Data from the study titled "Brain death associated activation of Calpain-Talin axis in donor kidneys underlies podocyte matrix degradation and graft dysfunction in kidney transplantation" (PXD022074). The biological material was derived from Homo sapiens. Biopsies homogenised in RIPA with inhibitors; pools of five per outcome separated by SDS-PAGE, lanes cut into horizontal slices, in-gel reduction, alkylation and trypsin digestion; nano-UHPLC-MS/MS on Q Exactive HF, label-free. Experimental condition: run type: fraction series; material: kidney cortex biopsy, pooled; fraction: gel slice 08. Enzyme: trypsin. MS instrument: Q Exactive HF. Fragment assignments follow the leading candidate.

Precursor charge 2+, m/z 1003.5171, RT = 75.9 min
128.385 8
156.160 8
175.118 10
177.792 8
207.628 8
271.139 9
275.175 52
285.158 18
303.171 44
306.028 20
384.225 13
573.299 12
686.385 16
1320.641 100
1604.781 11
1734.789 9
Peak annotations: 175.118 (y1); 271.139 (int. VGN); 275.175 (a2); 285.158 (b2-H2O); 303.171 (b2); 384.225 (b3-H2O); 573.299 (b5); 686.385 (b6); 1320.641 (y11); 1604.781 (y14)
Shortlist:
#1 [Acetyl]-LFVGNLPADITEDEFKR [very low]